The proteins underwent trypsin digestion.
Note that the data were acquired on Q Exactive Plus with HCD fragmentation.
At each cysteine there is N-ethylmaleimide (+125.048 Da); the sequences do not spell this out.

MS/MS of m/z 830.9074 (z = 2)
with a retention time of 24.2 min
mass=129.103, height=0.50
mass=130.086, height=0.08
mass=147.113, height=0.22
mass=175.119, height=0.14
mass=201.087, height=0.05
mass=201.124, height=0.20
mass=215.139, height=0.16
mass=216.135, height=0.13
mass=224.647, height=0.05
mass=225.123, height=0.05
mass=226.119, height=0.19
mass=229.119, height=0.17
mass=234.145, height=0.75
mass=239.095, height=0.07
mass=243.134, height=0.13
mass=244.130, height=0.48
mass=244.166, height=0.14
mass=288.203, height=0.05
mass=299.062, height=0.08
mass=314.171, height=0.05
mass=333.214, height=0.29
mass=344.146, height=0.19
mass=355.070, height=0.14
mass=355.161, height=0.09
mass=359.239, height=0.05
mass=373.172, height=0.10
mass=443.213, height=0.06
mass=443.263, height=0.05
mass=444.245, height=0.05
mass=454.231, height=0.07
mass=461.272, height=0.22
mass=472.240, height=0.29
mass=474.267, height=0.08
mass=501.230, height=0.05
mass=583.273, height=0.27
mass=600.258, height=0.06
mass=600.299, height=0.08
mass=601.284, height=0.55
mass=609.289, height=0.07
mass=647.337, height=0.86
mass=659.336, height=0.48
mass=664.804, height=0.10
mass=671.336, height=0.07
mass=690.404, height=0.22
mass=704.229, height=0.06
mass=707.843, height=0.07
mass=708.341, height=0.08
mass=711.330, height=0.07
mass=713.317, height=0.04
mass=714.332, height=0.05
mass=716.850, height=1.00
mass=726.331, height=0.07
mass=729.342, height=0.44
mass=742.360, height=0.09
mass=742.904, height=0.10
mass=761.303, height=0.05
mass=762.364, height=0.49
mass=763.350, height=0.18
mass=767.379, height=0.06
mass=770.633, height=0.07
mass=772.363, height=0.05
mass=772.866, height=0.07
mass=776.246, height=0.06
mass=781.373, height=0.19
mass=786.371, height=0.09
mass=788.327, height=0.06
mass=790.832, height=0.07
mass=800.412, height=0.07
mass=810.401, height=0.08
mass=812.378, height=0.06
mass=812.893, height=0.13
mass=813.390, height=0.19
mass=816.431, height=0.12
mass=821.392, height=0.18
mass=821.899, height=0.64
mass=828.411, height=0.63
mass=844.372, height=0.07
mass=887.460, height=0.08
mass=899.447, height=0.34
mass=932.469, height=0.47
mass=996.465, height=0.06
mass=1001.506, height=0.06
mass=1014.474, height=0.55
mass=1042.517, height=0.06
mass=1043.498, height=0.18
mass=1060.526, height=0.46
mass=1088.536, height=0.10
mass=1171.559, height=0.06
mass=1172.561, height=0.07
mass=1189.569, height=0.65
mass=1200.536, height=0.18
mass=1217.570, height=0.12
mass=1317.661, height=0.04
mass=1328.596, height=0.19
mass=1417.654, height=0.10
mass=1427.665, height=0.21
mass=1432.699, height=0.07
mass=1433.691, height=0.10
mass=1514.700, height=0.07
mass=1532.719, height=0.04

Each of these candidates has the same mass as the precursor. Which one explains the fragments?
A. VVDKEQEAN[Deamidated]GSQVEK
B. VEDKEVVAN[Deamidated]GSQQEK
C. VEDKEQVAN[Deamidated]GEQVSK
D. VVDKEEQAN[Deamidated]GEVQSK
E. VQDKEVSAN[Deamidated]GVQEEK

The answer is C.

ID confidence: 0.99
Identified fragments: y1-H2O+ at 129.103; y1-NH3+ at 130.086; y1+ at 147.113; a2+ at 201.124; y2-H2O+ at 216.135; b2+ at 229.119; y2+ at 234.145; internal DK at 244.130; y3+ at 333.214; b3+ at 344.146; y7-NH3++ at 373.172; y4-H2O+ at 443.263; y4-NH3+ at 444.245; b4-H2O+ at 454.231; y4+ at 461.272; b4+ at 472.240; internal DKEQ at 501.230; b5-H2O+ at 583.273; b5+ at 601.284; y6+ at 647.337; y12++ at 659.336; b12++ at 664.804; y13-H2O++ at 707.843; y13-NH3++ at 708.341; b6-H2O+ at 711.330; b13++ at 714.332; y13++ at 716.850; b6+ at 729.342; y7+ at 762.364; y14-H2O++ at 772.363; y14-NH3++ at 772.866; y14++ at 781.373; a7+ at 800.412; b7-H2O+ at 810.401; prec-H2O++ at 821.899; b7+ at 828.411; b8+ at 899.447; y9+ at 932.469; b9-H2O+ at 996.465; b9+ at 1014.474; y10-H2O+ at 1042.517; y10-NH3+ at 1043.498; y10+ at 1060.526; y11-H2O+ at 1171.559; y11-H2O+ M+1 at 1172.561; y11+ at 1189.569; b11+ at 1200.536; y12+ at 1317.661; b12+ at 1328.596; b13+ at 1427.665; y13+ at 1432.699; y13+ M+1 at 1433.691; b14+ at 1514.700